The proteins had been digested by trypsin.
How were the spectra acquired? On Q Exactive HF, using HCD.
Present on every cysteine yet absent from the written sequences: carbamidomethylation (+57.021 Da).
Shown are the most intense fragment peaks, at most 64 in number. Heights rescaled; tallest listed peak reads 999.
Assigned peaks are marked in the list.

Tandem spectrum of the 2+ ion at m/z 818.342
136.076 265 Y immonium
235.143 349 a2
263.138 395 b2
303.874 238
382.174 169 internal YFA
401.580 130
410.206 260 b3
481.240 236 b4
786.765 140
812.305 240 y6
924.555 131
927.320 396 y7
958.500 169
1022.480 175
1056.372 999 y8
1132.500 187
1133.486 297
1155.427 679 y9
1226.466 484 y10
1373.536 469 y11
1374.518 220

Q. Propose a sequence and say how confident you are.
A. VYFAVEDTDCCTR
Reliability: 99%

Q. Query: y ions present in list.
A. y6, y7, y8, y9, y10 and y11.